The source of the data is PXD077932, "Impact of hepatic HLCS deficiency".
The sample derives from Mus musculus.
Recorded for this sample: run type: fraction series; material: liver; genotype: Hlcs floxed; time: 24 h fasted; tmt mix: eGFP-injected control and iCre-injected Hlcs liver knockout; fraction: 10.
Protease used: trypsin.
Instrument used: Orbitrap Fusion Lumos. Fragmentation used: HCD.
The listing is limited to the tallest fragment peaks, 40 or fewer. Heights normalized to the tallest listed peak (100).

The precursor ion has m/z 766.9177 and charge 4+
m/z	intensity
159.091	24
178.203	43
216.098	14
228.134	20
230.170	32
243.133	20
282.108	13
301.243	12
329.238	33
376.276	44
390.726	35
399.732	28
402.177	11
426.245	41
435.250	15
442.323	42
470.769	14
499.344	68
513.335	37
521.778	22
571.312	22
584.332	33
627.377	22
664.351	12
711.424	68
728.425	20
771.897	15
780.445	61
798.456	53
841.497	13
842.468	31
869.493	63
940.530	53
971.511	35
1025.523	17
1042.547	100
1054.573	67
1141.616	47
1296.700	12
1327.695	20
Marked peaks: 159.091: imm. W, 216.098: NT internal, 228.134: NL internal, 230.170: tag ion, 243.133: LE internal, 301.243: a1, 329.238: b1, 376.276: y1, 402.177: NTW internal, 442.323: b2, 499.344: b3, 513.335: y2, 521.778: y7^2, 571.312: y8^2, 627.377: y3, 664.351: y9^2, 711.424: b5, 728.425: y4, 771.897: y11^2, 780.445: b6-H2O, 798.456: b6, 841.497: a7, 842.468: y5, 869.493: b7, 940.530: b8, 971.511: y6, 1025.523: y7-NH3, 1042.547: y7, 1054.573: b9, 1141.616: y8, 1296.700: b11, 1327.695: y9
Possible sequences:
1) [TMT6plex]-VLGPDSAANLELINTWVAENTNHK[TMT6plex] (confidence 0.99)
Modifications: a TMT 6/10/11-plex tag on the N-terminus and a TMT 6/10/11-plex tag on K24
Intensity explained: 83%
Backbone bonds with an ion: 19 of 23
From protein: Plasma protease C1 inhibitor (Serping1, P97290)
Protein's organism: Mus musculus
Precursor neutral mass: 3063.642 Da
Residues whose order the peaks leave open: P4-D5, L10-E11, N14-T15